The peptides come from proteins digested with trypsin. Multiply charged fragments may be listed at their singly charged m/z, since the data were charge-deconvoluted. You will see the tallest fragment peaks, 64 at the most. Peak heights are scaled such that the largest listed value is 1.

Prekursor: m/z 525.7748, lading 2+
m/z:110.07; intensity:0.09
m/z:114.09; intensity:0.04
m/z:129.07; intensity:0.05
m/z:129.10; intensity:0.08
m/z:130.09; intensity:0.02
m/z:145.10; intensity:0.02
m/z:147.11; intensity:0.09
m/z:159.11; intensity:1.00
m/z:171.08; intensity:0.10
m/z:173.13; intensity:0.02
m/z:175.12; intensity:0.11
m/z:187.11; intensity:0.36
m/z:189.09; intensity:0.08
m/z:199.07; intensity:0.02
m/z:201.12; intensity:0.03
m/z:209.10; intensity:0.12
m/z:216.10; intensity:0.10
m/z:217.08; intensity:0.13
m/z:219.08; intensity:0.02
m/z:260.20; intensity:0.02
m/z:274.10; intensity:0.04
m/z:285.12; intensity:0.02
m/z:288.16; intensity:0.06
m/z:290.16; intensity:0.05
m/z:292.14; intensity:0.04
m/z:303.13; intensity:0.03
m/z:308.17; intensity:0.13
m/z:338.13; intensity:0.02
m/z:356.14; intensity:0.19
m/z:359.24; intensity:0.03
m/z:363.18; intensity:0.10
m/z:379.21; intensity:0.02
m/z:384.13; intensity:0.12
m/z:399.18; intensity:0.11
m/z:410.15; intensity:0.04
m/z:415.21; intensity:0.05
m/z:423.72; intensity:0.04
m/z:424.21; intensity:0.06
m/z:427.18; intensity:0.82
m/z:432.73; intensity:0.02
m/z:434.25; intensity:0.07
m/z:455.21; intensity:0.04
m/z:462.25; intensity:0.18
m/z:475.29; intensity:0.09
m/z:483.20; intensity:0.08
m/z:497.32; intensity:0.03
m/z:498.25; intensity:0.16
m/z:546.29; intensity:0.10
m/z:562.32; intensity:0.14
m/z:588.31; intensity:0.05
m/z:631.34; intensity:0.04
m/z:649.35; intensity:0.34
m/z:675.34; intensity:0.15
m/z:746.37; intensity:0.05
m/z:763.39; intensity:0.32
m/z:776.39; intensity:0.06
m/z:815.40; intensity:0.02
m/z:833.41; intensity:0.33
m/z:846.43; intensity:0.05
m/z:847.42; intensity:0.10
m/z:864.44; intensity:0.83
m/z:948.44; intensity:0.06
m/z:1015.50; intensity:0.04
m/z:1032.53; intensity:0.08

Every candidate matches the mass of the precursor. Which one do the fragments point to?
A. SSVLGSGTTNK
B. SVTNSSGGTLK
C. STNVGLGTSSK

B (SVTNSSGGTLK).

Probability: 99%
Fragment annotation:
ion	m/z
y1	147.11
y2	260.20
y5	475.29
y6	562.32
y7	649.35
y8	763.39
y9	864.44
y9++	432.73
b2	187.11
b3	288.16
y1-H2O	129.10
y1-NH3	130.09
y7-H2O	631.34
y8-NH3	746.37
y9-H2O	846.43
y9-NH3	847.42
y9-H2O++	423.72
y9-NH3++	424.21
a2	159.11
int. VT-CO	173.13
int. VT	201.12
int. TN	216.10
int. TNS-H2O	285.12
int. TNS	303.13